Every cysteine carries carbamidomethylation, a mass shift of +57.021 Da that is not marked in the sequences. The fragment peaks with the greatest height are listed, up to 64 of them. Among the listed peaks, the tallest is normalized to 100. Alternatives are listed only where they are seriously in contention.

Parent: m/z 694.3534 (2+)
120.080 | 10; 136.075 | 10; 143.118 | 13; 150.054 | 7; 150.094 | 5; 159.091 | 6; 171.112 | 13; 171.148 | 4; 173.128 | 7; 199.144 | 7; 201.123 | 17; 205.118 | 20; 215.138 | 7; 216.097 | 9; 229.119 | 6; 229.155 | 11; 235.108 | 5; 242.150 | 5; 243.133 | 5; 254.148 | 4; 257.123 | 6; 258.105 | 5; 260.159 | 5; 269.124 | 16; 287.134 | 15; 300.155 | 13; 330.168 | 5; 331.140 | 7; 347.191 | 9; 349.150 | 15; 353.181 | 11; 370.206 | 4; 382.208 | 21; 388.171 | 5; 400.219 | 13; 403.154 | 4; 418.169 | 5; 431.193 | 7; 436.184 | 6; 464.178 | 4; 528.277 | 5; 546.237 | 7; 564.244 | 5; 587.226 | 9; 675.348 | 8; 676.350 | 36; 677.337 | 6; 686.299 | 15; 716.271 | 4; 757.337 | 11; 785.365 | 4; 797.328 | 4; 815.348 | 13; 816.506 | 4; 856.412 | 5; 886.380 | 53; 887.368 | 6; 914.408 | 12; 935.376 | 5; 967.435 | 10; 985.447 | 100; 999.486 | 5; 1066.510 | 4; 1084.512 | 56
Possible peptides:
1. AVEVDQDEVVVVS 0.99
PTMs: none; Calculated monoisotopic mass: 1386.6878 Da; Explained intensity: 40%; Bonds covered: 7 of 12; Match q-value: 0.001; Protein: Glutamine--fructose-6-phosphate aminotransferase [isomerizing] (glmS, A0A857A5B4)
Labelled peaks: b9 at 985.447, b10 at 1084.512, b8 at 886.380, y2 at 205.118, b2 at 171.112, b3 at 300.155, a2 at 143.118, b7 at 757.337, b9-H2O at 967.435, b10-H2O at 1066.510

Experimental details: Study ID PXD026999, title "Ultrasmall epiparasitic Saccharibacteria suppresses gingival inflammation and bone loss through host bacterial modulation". The sample comes from Schaalia odontolytica. Conditions of this sample: material: cell wall; medium: brain heart infusion (BHI) broth; time: 24 h growth; extract: mutanolysin-released cell wall proteins. Cleaved with trypsin. Recorded on Orbitrap Fusion.